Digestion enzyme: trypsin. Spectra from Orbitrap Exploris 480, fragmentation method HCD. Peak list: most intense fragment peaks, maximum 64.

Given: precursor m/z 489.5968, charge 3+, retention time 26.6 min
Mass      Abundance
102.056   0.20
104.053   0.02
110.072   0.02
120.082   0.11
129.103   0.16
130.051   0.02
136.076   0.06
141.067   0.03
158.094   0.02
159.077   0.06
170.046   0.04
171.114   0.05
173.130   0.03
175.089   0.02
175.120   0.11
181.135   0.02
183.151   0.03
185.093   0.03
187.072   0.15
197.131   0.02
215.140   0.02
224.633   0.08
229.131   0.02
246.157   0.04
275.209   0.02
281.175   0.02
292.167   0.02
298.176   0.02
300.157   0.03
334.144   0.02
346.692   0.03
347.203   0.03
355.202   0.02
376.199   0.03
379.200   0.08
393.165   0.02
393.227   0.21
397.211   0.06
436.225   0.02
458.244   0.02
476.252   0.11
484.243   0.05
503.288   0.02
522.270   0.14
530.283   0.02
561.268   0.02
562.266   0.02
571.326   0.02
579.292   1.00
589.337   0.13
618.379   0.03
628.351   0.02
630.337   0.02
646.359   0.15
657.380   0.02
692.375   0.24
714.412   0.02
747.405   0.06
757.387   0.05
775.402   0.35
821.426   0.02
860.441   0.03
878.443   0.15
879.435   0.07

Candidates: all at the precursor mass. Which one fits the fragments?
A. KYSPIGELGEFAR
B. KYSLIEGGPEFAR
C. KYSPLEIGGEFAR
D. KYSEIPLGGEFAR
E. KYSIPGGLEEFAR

Choose A, KYSPIGELGEFAR.

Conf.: 0.99
Annotated peaks: [(102.056, "imm E"), (120.082, "imm F"), (136.076, "imm Y"), (158.094, "y1-NH3"), (159.077, "int GE-CO"), (171.114, "int IG"), (175.120, "y1"), (185.093, "int SP"), (187.072, "int GE"), (229.131, "y2-NH3"), (246.157, "y2"), (292.167, "b2"), (298.176, "int SPI"), (300.157, "int IGE"), (334.144, "int GEF"), (346.692, "y6 2+"), (355.202, "int SPIG"), (376.199, "y3-NH3"), (379.200, "b3"), (393.227, "y3"), (397.211, "int PIGE"), (458.244, "b4-H2O"), (476.252, "b4"), (522.270, "y4"), (562.266, "y5-NH3"), (571.326, "b5-H2O"), (579.292, "y5"), (589.337, "b5"), (628.351, "b6-H2O"), (646.359, "b6"), (692.375, "y6"), (747.405, "a7"), (757.387, "b7-H2O"), (775.402, "b7"), (821.426, "y7"), (878.443, "y8")]